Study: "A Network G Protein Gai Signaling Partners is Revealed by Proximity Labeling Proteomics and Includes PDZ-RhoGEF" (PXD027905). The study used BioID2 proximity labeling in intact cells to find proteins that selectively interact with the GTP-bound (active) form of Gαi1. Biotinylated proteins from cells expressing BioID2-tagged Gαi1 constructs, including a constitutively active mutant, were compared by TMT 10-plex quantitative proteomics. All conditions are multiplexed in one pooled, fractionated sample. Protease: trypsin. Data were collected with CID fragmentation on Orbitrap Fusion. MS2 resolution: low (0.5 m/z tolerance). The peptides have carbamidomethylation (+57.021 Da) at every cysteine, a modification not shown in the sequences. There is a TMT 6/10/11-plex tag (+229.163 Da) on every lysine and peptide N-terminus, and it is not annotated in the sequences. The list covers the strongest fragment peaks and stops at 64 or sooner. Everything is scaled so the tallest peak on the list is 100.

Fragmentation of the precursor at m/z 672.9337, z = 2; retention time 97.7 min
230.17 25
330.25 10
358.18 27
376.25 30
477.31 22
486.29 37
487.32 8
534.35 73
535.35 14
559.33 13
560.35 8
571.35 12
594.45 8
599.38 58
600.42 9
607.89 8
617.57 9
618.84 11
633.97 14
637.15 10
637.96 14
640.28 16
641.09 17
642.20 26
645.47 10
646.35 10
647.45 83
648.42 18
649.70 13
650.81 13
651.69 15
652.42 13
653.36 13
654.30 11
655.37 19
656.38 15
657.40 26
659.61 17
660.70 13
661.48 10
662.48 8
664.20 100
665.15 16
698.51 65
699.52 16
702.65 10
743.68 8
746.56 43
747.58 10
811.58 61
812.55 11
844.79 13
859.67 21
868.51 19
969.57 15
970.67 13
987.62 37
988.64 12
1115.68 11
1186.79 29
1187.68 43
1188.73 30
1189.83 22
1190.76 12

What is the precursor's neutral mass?
Neutral mass: 1343.853 Da; formula: (m/z − 1.00728) × 2.

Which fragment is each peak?
330.25 → a1
358.18 → b1
376.25 → y1
477.31 → y2
486.29 → b2
487.32 → b2 M+1
534.35 → y3
535.35 → y3 M+1
571.35 → a3
599.38 → b3
600.42 → b3 M+1
647.45 → y4
648.42 → y4 M+1
664.20 → precursor-H2O(2+)
698.51 → b4
699.52 → b4 M+1
746.56 → y5
747.58 → y5 M+1
811.58 → b5
812.55 → b5 M+1
859.67 → y6
868.51 → b6
969.57 → b7
987.62 → y7
988.64 → y7 M+1

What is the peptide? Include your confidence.
QQLVLGTK
Probability: 99%